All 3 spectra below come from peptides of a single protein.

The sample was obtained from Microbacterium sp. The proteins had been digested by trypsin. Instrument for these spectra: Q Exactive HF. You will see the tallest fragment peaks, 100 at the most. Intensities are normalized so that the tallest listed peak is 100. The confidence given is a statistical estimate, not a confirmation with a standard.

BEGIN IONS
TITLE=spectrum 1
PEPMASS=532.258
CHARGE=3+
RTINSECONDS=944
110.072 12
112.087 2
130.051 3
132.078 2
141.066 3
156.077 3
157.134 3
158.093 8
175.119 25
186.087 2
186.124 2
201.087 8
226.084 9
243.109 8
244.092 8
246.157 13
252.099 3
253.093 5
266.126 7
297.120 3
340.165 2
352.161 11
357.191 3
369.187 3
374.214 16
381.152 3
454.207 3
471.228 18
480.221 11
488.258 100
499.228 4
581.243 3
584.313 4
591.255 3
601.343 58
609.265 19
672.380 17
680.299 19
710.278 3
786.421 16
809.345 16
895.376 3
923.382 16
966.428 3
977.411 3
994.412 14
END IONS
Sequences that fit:
1) VDHQEAENALNQAR - near certain
Annotated peaks: 110.072 is imm. H, 112.087 is imm. R-NH3, 158.093 is y(1)-NH3, 175.119 is y(1), 186.087 is int NA, 201.087 is int EA, 226.084 is int EN-H2O, 243.109 is int NQ, 244.092 is int EN, 246.157 is y(2), 253.093 is int DH, 266.126 is int HQ, 352.161 is b(3), 357.191 is y(3)-NH3, 374.214 is y(3), 381.152 is int DHQ, 471.228 is y(4)-NH3, 480.221 is b(4), 488.258 is y(4), 584.313 is y(5)-NH3, 591.255 is b(5)-H2O, 601.343 is y(5), 609.265 is b(5), 672.380 is y(6), 680.299 is b(6), 786.421 is y(7), 809.345 is b(7), 923.382 is b(8)

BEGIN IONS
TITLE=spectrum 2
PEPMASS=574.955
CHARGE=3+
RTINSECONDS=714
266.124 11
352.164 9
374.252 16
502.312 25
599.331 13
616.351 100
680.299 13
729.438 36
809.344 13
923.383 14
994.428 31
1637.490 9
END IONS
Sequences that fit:
1) VDHQEAENALNQARK - near certain
Annotated peaks: 266.124 is int HQ, 352.164 is b(3), 374.252 is y(3), 502.312 is y(4), 599.331 is y(5)-NH3, 616.351 is y(5), 680.299 is b(6), 729.438 is y(6), 809.344 is b(7), 923.383 is b(8), 994.428 is b(9)

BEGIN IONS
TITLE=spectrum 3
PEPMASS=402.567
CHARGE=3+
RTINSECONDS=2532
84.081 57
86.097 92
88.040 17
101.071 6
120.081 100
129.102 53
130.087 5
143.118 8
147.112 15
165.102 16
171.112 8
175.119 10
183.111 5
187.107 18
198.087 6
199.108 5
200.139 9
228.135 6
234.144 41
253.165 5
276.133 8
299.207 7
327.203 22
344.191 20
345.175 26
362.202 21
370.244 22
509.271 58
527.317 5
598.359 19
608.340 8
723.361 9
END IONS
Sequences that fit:
1) AKAVLDVFQSK - near certain
Annotated peaks: 84.081 is imm. K-NH3, 86.097 is imm. L/I, 88.040 is imm. D, 101.071 is imm. Q, 120.081 is imm. F, 129.102 is y(1)-H2O, 130.087 is y(1)-NH3, 143.118 is int AV-CO, 147.112 is y(1), 171.112 is int AV, 183.111 is b(2)-NH3, 200.139 is b(2), 234.144 is y(2), 253.165 is b(3)-H2O, 276.133 is int FQ, 299.207 is int KAV, 344.191 is y(3)-H2O, 345.175 is y(3)-NH3, 362.202 is y(3), 370.244 is b(4), 509.271 is y(4), 598.359 is b(6), 608.340 is y(5), 723.361 is y(6)

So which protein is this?
YajQ family cyclic di-GMP-binding protein (NMQ05_14680, A0ACD4B4C5, Microbacterium maritypicum).

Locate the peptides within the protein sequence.
VDHQEAENALNQAR (12-25), VDHQEAENALNQARK (12-26), AKAVLDVFQSK (58-68).

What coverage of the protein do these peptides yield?
The peptides cover 26 of the 162 residues, i.e. 16%.